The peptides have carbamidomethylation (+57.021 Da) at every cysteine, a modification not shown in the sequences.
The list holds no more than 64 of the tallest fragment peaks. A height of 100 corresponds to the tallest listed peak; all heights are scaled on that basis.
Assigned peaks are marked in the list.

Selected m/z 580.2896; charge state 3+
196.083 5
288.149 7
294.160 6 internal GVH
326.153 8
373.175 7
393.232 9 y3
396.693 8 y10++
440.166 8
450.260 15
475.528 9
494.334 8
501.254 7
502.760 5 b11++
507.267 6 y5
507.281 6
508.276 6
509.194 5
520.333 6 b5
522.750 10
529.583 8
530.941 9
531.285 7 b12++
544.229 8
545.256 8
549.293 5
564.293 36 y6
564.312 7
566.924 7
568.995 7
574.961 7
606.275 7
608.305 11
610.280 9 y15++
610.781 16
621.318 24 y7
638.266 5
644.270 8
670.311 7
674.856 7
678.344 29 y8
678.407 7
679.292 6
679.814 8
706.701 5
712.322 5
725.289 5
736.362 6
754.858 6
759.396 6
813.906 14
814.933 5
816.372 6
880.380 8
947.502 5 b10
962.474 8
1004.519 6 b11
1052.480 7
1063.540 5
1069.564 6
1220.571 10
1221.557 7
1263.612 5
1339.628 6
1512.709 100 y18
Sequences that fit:
1) IIGVHPADSGGGGGGGGFAR 90%
Elemental formula: C74H115N25O24
Mass error: -4.4 ppm
Intensity explained: 41%
Backbone bonds with an ion: 9 of 19
From protein: Small ribosomal subunit protein mS86 (RBG6, Q9FZ84)
Protein positions: 106-125

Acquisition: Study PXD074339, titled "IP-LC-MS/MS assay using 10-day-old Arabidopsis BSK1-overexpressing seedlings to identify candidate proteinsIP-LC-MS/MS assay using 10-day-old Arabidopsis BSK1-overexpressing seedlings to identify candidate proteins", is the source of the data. Species of origin: Arabidopsis thaliana. The sample: material: seedlings; time: 10 days; extract: anti-GFP immunoprecipitation. Cleavage enzyme: trypsin. Fragment spectra were generated by CID and measured on timsTOF Pro.